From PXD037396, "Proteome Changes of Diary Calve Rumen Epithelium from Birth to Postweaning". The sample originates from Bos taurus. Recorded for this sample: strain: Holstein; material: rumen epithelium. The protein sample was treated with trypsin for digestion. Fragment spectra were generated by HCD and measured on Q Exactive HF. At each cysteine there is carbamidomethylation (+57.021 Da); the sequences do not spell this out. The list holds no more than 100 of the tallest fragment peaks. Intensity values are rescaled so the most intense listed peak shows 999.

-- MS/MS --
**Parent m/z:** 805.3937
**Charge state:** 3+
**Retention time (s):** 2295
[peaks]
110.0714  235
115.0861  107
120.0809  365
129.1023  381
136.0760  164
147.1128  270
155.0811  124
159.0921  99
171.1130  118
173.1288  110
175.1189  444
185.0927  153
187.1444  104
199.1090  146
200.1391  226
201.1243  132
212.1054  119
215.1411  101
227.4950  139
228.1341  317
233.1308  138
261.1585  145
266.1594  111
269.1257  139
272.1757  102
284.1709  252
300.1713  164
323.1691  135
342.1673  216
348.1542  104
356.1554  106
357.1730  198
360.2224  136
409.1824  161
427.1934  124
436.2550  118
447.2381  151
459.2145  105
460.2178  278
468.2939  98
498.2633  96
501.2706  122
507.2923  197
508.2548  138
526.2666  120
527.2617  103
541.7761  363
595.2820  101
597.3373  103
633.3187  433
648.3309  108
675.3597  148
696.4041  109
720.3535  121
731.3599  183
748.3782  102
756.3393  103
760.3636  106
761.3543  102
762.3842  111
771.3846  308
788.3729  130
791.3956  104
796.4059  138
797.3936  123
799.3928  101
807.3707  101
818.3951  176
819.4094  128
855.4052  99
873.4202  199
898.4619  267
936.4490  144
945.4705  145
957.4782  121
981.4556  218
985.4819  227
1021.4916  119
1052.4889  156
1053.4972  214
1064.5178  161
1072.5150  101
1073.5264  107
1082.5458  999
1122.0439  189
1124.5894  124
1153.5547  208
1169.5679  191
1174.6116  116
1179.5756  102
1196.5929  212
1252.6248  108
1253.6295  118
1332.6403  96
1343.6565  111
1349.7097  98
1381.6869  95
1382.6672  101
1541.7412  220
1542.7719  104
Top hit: GGPGSAVSPYPTFNPSSDVEALHK - very strong
Modified residues: none
Elemental formula: C107H160N28O36
Error: +1.8 ppm
Matched intensity: 49%
Cleavages seen: 16 of 23
Measured neutral mass: 2413.159 Da
Fragment annotation:
  147.1128 y1
  284.1709 y2
  468.2939 y4
  597.3373 y5
  696.4041 y6
  898.4619 y8
  985.4819 y9
  1082.5458 y10
  541.7761 y10^2
  1196.5929 y11
  1343.6565 y12
  1541.7412 y14
  771.3846 y14^2
  1073.5264 y20^2
  212.1054 b3
  269.1257 b4
  356.1554 b5
  427.1934 b6
  526.2666 b7
  873.4202 b10
  1332.6403 b14
  129.1023 y1-H2O
  266.1594 y2-H2O
  1179.5756 y11-NH3
  762.3842 y14-H2O^2
  936.4490 y17-NH3^2
  1021.4916 y19-NH3^2
  409.1824 b6-H2O
  508.2548 b7-H2O
  595.2820 b8-H2O
  855.4052 b10-H2O
  1053.4972 b12-H2O
  498.2633 a7
  799.3928 parent-H2O^3
  155.0811 internal GP
  171.1130 internal AV
  185.0927 internal SP
  199.1090 internal PT
  348.1542 internal SPY
  460.2178 internal PTFN
  110.0714 imm. H
  120.0809 imm. F
  136.0760 imm. Y